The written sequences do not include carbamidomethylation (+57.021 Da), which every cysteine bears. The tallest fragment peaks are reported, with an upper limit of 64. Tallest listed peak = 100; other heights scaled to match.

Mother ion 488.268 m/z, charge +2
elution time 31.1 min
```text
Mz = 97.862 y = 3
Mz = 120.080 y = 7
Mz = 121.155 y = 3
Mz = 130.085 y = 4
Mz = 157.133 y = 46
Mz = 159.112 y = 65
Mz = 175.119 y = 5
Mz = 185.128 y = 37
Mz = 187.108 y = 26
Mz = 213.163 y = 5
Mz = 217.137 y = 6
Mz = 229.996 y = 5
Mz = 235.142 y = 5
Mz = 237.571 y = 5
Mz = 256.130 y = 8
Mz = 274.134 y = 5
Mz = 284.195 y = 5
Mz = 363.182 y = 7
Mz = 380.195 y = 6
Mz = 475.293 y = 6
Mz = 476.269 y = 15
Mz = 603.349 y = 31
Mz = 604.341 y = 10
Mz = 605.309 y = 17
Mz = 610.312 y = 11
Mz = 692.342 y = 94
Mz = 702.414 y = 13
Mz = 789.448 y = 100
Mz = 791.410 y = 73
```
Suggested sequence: ALVSELMGR, probability 99%
PTMs: none
Calculated mass: 974.5219 Da
Matched intensity: 63%
Cleavages seen: 6 of 8
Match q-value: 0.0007
Source protein: Ubiquinone biosynthesis O-methyltransferase (ubiG1, A0A0D8FX16)
Position in protein: 185-193
Organism: Ferrimicrobium acidiphilum
Measured neutral mass: 974.521 Da
Fragment matches:
| m/z | ion |
|---|---|
| 692.342 | y6 |
| 791.410 | y7 |
| 159.112 | internal VS-28 |
| 157.133 | a2 |
| 185.128 | b2 |
| 187.108 | internal VS |
| 605.309 | y5 |
| 476.269 | y4 |
| 363.182 | y3 |
| 175.119 | y1 |
| 284.195 | b3 |

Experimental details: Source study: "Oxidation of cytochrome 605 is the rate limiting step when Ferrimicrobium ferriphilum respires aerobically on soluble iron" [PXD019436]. Sample source (organism): Ferrimicrobium acidiphilum DSM 19497. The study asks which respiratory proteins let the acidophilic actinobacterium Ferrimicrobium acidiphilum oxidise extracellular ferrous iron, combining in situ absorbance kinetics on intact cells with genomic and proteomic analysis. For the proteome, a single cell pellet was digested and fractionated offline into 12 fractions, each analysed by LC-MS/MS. The sample: strain: DSM 19497; material: cells. Protein cleavage by trypsin. Spectra from Orbitrap Fusion, fragmentation method HCD.